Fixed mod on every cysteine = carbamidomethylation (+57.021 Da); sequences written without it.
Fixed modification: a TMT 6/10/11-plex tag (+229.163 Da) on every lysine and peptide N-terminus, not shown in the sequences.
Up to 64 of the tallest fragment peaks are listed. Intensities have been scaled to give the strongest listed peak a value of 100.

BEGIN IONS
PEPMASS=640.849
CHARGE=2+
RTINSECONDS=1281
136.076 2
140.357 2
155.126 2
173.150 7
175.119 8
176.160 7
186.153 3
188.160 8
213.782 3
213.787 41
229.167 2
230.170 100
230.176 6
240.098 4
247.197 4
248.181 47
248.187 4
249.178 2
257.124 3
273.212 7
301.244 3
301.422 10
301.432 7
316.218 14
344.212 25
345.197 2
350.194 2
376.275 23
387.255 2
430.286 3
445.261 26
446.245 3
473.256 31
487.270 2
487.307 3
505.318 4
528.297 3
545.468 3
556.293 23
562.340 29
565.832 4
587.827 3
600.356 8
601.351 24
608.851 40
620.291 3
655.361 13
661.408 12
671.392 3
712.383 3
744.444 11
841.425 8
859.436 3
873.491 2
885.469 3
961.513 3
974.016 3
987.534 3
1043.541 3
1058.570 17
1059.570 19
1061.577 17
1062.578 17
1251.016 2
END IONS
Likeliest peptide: NEM[+15.9949]VGEK (prob. 99%)
Molecular formula: C48[13C]8H95N11[15N]2O18S
Calculated mass: 1279.6848 Da
Matched intensity: 52%
Bonds covered: 6 of 6
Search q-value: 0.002
Species: Mus musculus
Residues the ladder does not order: none
Fragment matches:
230.170,tag ion
608.851,precursor-CH4SO++
473.256,b(2)
562.340,y(3)
445.261,a(2)
344.212,b(1)
556.293,b(3)-CH4SO
376.275,y(1)
316.218,a(1)
655.361,b(4)-CH4SO
661.408,y(4)
744.444,y(5)-CH4SO
841.425,b(6)-CH4SO
505.318,y(2)
487.307,y(2)-H2O
712.383,b(5)-CH4SO
620.291,b(3)
873.491,y(6)-CH4SO

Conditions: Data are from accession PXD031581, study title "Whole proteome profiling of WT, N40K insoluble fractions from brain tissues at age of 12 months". Origin (species): Mus musculus. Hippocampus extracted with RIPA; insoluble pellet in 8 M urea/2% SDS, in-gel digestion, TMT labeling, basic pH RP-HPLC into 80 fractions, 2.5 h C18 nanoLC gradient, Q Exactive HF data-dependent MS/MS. Sample conditions: run type: fraction series; material: hippocampus; time: 12 months of age; extract: RIPA-insoluble fraction (8 M urea, 2% SDS); tmt mix: wild type and N40K transgenic; fraction: 32. Proteins were subjected to digestion with trypsin. Acquired on Q Exactive HF with HCD.